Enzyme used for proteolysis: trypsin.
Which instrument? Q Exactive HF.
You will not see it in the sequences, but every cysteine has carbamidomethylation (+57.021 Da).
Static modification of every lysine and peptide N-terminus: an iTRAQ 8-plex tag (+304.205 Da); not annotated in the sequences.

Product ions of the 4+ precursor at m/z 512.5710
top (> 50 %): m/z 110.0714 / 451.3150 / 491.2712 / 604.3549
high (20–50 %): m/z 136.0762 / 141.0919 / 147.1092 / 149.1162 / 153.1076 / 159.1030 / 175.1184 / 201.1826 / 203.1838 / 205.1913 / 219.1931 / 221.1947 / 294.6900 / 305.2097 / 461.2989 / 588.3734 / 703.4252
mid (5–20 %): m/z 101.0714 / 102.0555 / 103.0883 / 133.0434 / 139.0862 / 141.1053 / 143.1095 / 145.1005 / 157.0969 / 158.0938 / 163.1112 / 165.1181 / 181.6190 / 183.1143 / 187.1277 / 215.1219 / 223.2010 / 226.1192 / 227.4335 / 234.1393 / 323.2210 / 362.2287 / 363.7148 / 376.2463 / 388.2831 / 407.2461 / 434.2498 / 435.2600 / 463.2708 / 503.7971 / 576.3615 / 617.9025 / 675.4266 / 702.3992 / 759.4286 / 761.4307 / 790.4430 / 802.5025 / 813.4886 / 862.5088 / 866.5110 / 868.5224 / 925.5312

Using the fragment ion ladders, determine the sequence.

For the precursor at m/z 512.5710 in charge state 4+, the neutral mass is 2046.255 Da.

y ladder as read from the C-terminus, with water plus a proton (19.018) as the base:
y1 451.3150: +432.2972 = K(+304.21)
y2 588.3734: +137.0584 = H
y4 813.4886: +225.1152 = a gap that fits P + Q (order open)
Mass difference, last y ion to MH+: 1233.77 = a stretch of undetermined residues

For the b series, read from the N-terminus and start from a proton (1.007):
b1 434.2498: +433.2425 = E with the terminal +304.21
b2 491.2712: +57.0214 = G
b3 604.3549: +113.0837 = L/I
b4 703.4252: +99.0703 = V
b5 802.5025: +99.0773 = V

Across the two ladders, b 802.5025 to the complement of y 813.4886: 432.28 = K(+304.21)

These singly charged ions give only part of the sequence: EGLVVK[225.1152]HK. Read L as L or I.

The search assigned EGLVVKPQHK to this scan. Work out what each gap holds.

PQ accounts for the 225.1152 gap (calc. 225.111).
Peptide mass: 2046.272 Da (calculated).

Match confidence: firm
Ion assignments: H immonium 110.0714, b_3 604.3549, b_2 491.2712, y_1 451.3150, b_4 703.4252, tag ion 305.2097, y_2 588.3734, y_2++ 294.6900, b_1 434.2498, y_4 813.4886, a_3 576.3615, b_6++ 617.9025, b_5 802.5025, Q immonium 101.0714, a_2 463.2708, E immonium 102.0555, y_4++ 407.2461, a_4 675.4266